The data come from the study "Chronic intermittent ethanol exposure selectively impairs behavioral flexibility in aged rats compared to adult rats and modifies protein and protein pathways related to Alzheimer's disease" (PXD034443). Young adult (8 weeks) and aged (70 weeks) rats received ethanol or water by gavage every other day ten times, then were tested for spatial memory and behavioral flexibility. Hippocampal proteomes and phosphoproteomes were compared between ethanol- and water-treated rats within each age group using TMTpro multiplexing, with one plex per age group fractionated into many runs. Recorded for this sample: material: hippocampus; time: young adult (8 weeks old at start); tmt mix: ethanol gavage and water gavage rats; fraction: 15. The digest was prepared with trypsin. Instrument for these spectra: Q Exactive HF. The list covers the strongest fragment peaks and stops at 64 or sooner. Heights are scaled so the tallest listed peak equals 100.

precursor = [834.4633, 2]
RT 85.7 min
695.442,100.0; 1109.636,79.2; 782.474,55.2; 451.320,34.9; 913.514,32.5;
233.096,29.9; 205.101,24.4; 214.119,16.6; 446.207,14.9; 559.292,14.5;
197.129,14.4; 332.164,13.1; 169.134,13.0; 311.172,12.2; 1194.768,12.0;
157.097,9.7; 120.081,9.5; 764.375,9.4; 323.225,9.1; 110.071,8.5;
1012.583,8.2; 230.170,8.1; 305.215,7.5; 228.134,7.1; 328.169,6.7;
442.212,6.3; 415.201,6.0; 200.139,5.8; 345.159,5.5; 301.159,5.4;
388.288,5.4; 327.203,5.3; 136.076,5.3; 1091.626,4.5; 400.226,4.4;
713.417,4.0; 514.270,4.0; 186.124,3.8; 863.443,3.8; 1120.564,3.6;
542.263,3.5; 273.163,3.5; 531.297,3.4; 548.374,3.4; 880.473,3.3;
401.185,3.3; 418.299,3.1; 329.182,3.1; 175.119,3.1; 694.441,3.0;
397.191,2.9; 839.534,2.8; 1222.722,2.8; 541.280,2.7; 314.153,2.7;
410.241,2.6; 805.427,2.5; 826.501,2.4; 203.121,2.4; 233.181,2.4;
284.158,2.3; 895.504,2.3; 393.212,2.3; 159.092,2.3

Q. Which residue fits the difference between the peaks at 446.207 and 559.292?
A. Observed 113.085, residue mass 113.084, matched to leucine or isoleucine (L/I).

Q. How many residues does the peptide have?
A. Its length is 12 residues.

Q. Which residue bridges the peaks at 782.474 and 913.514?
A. Gap: 131.040 | Match: methionine (M) | Residue mass: 131.040

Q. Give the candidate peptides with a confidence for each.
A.
#1 TMVNLPVMSPFK(tmtpro) (secure)

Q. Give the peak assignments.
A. 451.320 [y_1] | 695.442 [y_3] | 782.474 [y_4] | 913.514 [y_5] | 1012.583 [y_6] | 1109.636 [y_7] | 1222.722 [y_8] | 233.096 [b_2] | 332.164 [b_3] | 446.207 [b_4] | 559.292 [b_5] | 895.504 [y_5-H2O] | 1091.626 [y_7-H2O] | 314.153 [b_3-H2O] | 541.280 [b_5-H2O] | 542.263 [b_5-NH3] | 205.101 [a_2] | 531.297 [a_5] | 169.134 [int(PV-CO)] | 186.124 [int(VN-CO)] | 197.129 [int(PV)] | 200.139 [int(NL-CO)] | 214.119 [int(VN)] | 228.134 [int(NL)] | 327.203 [int(VNL)] | 328.169 [int(PVM)] | 345.159 [int(MVN)] | 415.201 [int(PVMS)] | 120.081 [imm(F)] | 305.215 [intact tag]